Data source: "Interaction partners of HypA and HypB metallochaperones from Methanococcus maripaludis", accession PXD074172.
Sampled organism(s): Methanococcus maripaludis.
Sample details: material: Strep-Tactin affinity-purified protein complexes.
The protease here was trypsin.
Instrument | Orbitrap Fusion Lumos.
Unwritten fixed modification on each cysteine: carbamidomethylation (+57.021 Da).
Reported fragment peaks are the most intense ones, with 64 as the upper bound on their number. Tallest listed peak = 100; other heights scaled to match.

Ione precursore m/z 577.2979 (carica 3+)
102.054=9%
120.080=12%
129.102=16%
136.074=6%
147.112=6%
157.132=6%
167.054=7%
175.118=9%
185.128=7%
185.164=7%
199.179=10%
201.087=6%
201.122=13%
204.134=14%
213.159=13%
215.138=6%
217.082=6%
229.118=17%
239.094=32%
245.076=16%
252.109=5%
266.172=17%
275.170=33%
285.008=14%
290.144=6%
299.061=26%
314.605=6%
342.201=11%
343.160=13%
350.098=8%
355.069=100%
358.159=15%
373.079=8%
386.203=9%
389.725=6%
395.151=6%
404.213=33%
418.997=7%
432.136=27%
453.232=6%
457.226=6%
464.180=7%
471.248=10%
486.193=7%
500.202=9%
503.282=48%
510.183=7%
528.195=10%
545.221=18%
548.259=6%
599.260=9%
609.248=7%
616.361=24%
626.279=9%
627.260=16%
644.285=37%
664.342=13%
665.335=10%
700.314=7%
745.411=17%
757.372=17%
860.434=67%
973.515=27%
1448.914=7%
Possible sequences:
  SDNDLVIIDEIVEAGK | secure
Modified residues: none
Calculated monoisotopic mass: 1728.8782 Da
Share of listed intensity explained: 58%
Residues the ladder does not order: S1-D4
Peaks accounted for: 860.434 y8; 503.282 y5; 644.285 b6; 275.170 y3; 404.213 y4; 973.515 y9; 432.136 b4; 616.361 y6; 545.221 b5; 745.411 y7; 229.118 internal-DL; 757.372 b7; 129.102 y1-H2O; 245.076 internal-DE; 627.260 b6-NH3; 358.159 internal-IDE; 204.134 y2; 213.159 internal-LV; 201.122 internal-DL-CO; 343.160 internal-NDL; 342.201 internal-IID; 528.195 b5-NH3; 626.279 b6-H2O; 386.203 y4-H2O; 102.054 immonium E; 185.164 internal-LV-CO; 217.082 internal-DE-CO; 457.226 internal-DEIV; 147.112 y1; 201.087 internal-EA